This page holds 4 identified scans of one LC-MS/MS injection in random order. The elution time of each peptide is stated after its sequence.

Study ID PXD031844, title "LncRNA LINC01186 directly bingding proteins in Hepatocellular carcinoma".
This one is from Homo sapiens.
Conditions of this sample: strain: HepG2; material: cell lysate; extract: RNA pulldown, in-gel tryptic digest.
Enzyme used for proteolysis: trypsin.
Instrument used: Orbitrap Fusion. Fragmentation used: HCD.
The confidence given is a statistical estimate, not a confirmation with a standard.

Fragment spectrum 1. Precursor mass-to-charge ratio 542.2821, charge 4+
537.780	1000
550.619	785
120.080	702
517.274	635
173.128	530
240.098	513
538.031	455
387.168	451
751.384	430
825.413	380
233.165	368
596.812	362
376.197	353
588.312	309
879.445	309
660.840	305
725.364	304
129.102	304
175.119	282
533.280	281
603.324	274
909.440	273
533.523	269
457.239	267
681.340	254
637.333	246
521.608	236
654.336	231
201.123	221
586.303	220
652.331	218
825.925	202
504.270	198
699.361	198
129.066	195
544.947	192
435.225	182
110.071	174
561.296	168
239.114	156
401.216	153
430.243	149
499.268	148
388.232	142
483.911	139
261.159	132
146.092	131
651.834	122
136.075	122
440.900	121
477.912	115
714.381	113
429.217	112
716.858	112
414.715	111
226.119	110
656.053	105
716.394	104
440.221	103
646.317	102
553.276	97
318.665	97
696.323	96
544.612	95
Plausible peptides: {"QQFLSLEQANKGAPHSSPAR": 0.99}
Ion assignments: 110.071 -> Imm-H; 120.080 -> Imm-F; 129.066 -> int. GA; 173.128 -> int. LS-28; 175.119 -> y1; 201.123 -> int. LS; 226.119 -> int. GAP; 233.165 -> int. FL-28; 239.114 -> b2-18; 240.098 -> b2-17; 261.159 -> int. FL; 318.665 -> y6-18(2+); 376.197 -> y7(2+); 387.168 -> b3-17; 430.243 -> y4; 440.221 -> y9(2+); 440.900 -> y13(3+); 483.911 -> y14(3+); 499.268 -> b4-18; 504.270 -> y10(2+); 517.274 -> b4; 521.608 -> y15(3+); 537.780 -> parent-18(4+); 538.031 -> parent-17(4+); 550.619 -> b15(3+); 561.296 -> y11(2+); 586.303 -> b5-18; 588.312 -> y17(3+); 596.812 -> y12(2+); 637.333 -> y18(3+); 651.834 -> y13-18(2+); 652.331 -> y13-17(2+); 654.336 -> y6; 660.840 -> y13(2+); 699.361 -> b13-18(2+); 716.858 -> y14-17(2+); 725.364 -> y14(2+); 751.384 -> y7; 825.413 -> b15(2+); 879.445 -> y9
Eluted at 35.3 min

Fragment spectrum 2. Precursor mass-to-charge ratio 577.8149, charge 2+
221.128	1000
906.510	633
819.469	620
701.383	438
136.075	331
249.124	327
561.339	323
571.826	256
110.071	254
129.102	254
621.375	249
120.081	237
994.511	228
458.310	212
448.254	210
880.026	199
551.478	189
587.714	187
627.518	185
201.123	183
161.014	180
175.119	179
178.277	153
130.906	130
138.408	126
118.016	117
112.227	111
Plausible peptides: {"TFSPTYGLLR": 0.99}
Ion assignments: 120.081 -> Imm-F; 136.075 -> Imm-Y; 175.119 -> y1; 221.128 -> a2; 249.124 -> b2; 458.310 -> y4; 621.375 -> y5; 819.469 -> y7; 906.510 -> y8
Eluted at 68.7 min

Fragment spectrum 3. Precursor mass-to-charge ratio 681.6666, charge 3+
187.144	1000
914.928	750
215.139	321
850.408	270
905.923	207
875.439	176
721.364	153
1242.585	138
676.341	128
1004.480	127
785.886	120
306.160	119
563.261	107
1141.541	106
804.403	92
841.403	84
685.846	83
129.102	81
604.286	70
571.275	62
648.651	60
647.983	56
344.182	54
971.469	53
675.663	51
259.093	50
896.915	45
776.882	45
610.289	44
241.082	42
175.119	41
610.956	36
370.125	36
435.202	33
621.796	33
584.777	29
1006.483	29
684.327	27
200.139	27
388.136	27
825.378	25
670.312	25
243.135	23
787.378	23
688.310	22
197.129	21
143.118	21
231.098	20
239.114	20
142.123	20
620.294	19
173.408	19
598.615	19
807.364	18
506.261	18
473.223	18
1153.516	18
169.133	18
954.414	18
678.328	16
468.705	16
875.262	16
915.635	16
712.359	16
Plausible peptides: {"TLEEEAKTHEAQIQEMR": 0.99}
Ion assignments: 175.119 -> y1; 187.144 -> a2; 197.129 -> b2-18; 200.139 -> int. AK; 215.139 -> b2; 231.098 -> int. EE-28; 239.114 -> int. TH; 241.082 -> int. EE-18; 243.135 -> int. LE; 259.093 -> int. EE; 306.160 -> y2; 344.182 -> b3; 370.125 -> int. EEE-18; 388.136 -> int. EEE; 435.202 -> y3; 473.223 -> b4; 563.261 -> y4; 571.275 -> y9(2+); 584.777 -> b10(2+); 610.289 -> y15(3+); 620.294 -> b11(2+); 621.796 -> y10(2+); 647.983 -> y16(3+); 675.663 -> parent-18(3+); 676.341 -> y5; 684.327 -> b12(2+); 685.846 -> y11(2+); 712.359 -> y12-18(2+); 721.364 -> y12(2+); 776.882 -> y13-18(2+); 785.886 -> y13(2+); 787.378 -> y6-17; 804.403 -> y6; 841.403 -> y14-18(2+); 850.408 -> y14(2+); 875.439 -> y7; 905.923 -> y15-18(2+); 914.928 -> y15(2+); 971.469 -> y16(2+); 1004.480 -> y8; 1141.541 -> y9; 1242.585 -> y10
Eluted at 52.7 min

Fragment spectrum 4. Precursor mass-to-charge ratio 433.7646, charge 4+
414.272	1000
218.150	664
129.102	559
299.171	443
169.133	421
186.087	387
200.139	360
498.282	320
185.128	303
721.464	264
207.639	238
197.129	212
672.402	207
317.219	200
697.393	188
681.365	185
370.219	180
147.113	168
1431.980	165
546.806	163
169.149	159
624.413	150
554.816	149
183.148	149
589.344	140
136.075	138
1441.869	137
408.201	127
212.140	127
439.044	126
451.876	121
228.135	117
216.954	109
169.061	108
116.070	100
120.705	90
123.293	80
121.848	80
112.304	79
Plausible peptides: {"IANILKDKDPPIPVAK": 0.99}
Ion assignments: 129.102 -> y1-18; 147.113 -> y1; 169.133 -> int. PV-28; 185.128 -> b2; 186.087 -> int. AN; 197.129 -> int. PV; 200.139 -> y2-18; 207.639 -> y4(2+); 218.150 -> y2; 228.135 -> int. NI; 299.171 -> b3; 317.219 -> y3; 370.219 -> b10(3+); 414.272 -> y4; 554.816 -> b10(2+); 624.413 -> y6; 721.464 -> y7
Eluted at 47.2 min